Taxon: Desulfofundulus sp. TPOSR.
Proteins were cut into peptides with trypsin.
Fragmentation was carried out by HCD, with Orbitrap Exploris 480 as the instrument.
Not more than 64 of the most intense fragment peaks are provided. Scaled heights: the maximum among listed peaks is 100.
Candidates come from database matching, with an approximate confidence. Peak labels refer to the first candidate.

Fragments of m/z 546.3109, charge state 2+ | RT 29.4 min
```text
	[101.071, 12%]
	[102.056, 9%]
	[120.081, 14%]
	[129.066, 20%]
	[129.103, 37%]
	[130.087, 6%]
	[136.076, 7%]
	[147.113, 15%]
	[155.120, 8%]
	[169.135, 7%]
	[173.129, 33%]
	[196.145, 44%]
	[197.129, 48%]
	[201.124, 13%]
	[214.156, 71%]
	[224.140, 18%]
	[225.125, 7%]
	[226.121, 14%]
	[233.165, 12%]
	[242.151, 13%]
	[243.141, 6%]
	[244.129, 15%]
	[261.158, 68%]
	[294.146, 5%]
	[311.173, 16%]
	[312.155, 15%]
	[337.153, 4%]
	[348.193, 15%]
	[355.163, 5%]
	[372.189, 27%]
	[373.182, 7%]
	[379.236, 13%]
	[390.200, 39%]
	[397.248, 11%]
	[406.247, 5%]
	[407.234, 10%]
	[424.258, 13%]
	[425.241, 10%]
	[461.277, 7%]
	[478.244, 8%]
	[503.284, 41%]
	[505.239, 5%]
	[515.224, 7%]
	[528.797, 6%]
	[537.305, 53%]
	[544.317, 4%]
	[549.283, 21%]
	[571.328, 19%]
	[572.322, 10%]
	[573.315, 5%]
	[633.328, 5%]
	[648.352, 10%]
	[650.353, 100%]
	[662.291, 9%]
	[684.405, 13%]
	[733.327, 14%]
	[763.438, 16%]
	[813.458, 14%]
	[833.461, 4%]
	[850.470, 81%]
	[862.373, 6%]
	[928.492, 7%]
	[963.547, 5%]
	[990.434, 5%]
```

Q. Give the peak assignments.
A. y1 = 147.113; y2 = 261.158; y3 = 390.200; y4 = 503.284; y5 = 650.353; y6 = 763.438; y7 = 850.470; y8 = 963.547; b2 = 242.151; y1-H2O = 129.103; y1-NH3 = 130.087; y2-NH3 = 244.129; y3-H2O = 372.189; y4-H2O++ = 243.141; y5-NH3 = 633.328; b2-H2O = 224.140; b2-NH3 = 225.125; b3-H2O = 311.173; b3-NH3 = 312.155; b4-H2O = 424.258; b4-NH3 = 425.241; b5-H2O = 571.328; b6-H2O = 684.405; b7-H2O = 813.458; a1 = 101.071; a2 = 214.156; p-H2O++ = 537.305; internal IS-CO = 173.129; internal IS = 201.124; internal SIF = 348.193; internal ISIF = 461.277; immonium E = 102.056; immonium F = 120.081

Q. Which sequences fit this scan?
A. QISIFLENK
Confidence in the match: very high

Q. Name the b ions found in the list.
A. b2.

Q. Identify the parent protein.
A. Uncharacterized conserved protein, contains tandem ACT domains (SAMN02745219_02954, A0A1M6KRE1, Desulfofundulus thermosubterraneus), residues 5 to 13.

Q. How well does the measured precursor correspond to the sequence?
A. A theoretical m/z of 546.3084 puts the error at +4.6 ppm.